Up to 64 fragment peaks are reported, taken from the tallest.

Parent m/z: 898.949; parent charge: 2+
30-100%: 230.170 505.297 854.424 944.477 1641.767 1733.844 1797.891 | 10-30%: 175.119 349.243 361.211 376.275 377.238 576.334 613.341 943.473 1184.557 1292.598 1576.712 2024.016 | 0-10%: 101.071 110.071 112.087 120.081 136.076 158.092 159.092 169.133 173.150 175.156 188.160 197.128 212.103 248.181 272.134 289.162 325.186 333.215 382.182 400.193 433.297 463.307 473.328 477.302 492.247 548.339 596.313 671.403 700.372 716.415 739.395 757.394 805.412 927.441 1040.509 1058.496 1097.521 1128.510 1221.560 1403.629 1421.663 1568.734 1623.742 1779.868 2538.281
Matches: {"(tmt)-FQAYDWGSPVQNR": "secure"}
Formula: C79[13C]4H118N21[15N]O23
Matched intensity: 53%
Cleavages seen: 10 of 12
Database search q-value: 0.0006
Source protein: Gastric triacylglycerol lipase (LIPF, P07098)
Organism: Homo sapiens
Neutral mass: 1795.883 Da
Fragment matches: 175.119 y1 | 289.162 y2 | 613.341 y5 | 700.372 y6 | 757.394 y7 | 943.473 y8 | 1058.496 y9 | 1221.560 y10 | 1292.598 y11 | 377.238 b1 | 505.297 b2 | 576.334 b3 | 739.395 b4 | 854.424 b5 | 1040.509 b6 | 1097.521 b7 | 1184.557 b8 | 158.092 y1-NH3 | 272.134 y2-NH3 | 400.193 y3-NH3 | 596.313 y5-NH3 | 1403.629 y12-NH3 | 349.243 a1 | 477.302 a2 | 548.339 a3 | 325.186 int. PVQ | 101.071 immonium Q | 112.087 immonium R-NH3 | 120.081 immonium F | 136.076 immonium Y | 159.092 immonium W | 230.170 cleaved tag

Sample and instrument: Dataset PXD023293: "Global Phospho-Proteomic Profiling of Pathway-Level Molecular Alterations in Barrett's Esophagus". Origin (species): Homo sapiens. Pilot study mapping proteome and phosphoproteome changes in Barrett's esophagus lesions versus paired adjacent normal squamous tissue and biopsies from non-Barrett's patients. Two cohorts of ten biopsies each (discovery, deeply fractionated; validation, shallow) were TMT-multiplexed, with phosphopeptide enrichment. Sample conditions: material: esophageal biopsy; multiplexed: Barrett's esophagus, paired adjacent normal and non-Barrett's control biopsies. Digestion: trypsin. MS instrument: Q Exactive HF-X. Where isotope peaks gave a fragment's charge, it was converted to its singly charged m/z.